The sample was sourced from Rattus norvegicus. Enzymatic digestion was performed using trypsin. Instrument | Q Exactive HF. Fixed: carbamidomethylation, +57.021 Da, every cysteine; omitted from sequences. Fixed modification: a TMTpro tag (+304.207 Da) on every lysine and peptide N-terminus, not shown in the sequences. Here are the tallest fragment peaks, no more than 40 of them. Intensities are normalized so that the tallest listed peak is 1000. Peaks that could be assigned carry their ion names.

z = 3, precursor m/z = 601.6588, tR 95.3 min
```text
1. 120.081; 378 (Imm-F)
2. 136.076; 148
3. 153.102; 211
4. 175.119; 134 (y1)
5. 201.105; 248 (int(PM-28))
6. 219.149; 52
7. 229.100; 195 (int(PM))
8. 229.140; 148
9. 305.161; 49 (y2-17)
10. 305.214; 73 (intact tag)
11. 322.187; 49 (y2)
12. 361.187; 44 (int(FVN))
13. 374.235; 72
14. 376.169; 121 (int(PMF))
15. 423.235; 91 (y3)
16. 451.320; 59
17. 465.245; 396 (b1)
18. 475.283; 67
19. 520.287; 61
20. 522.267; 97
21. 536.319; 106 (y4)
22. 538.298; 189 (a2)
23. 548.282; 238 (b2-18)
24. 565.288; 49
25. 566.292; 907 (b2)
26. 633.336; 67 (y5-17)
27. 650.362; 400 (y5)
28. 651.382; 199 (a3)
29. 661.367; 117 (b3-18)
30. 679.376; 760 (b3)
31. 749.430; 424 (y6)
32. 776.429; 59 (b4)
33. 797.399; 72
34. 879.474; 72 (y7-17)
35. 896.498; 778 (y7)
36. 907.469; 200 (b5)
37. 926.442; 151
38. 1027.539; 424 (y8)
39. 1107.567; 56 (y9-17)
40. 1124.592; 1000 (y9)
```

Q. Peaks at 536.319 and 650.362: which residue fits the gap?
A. The step is 114.043; asparagine (N) has residue mass 114.043 and matches it.

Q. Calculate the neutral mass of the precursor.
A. 1801.955 Da, i.e. (m/z − 1.00728) × 3.

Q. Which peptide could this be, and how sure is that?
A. CTLPMFVNLTFR (0.99)

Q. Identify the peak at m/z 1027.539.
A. That's y8 at m/z 1027.539, in other words the last 8 residues (MFVNLTFR), charge 1+.

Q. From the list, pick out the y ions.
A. y1, y2, y3, y4, y5, y6, y7, y8 and y9.

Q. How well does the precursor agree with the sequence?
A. The m/z calculates to 601.6587, so the error is +0.1 ppm.

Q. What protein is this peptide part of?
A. NACHT and WD repeat domain containing 2 (Nwd2, A0A0G2JZT1), residues 619 to 630.